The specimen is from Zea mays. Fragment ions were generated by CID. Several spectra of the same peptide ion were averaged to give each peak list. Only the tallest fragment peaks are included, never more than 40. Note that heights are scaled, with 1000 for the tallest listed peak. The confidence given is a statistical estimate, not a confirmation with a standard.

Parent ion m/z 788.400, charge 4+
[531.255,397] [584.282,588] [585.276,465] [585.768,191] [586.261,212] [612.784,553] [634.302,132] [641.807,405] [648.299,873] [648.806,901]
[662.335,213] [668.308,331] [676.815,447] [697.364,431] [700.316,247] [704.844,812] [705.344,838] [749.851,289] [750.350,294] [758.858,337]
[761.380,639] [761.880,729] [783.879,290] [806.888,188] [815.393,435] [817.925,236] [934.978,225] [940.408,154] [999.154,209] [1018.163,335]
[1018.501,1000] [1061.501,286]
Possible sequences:
1. VGSSNMQHVTQLSFLLLAYSNYLSHAGGR (0.90)
Calculated monoisotopic mass: 3149.5717 Da | Bonds covered: 11 of 28 | Stretches of unproven order: V1-V9, T10-Q11, S13-F14, S20-Y22, S24-R29
Identified fragments: y(6) 584.282, y(7) 697.364, y(10) 1061.501, y(10) 2+ 531.255, y(11) 2+ 612.784, y(12) 2+ 648.299, y(13) 2+ 704.844, y(14) 2+ 761.380, y(15) 2+ 817.925, y(17) 2+ 934.978, b(9) 940.408, b(11) 2+ 585.276, b(12) 2+ 641.807, b(14) 2+ 758.858, b(15) 2+ 815.393, b(13)-NH3 2+ 676.815, b(14)-H2O 2+ 749.851, b(14)-NH3 2+ 750.350, b(15)-NH3 2+ 806.888, prec-H2O 4+ 783.879, y(12) 2+ iso1 648.806, y(13) 2+ iso1 705.344, y(14) 2+ iso1 761.880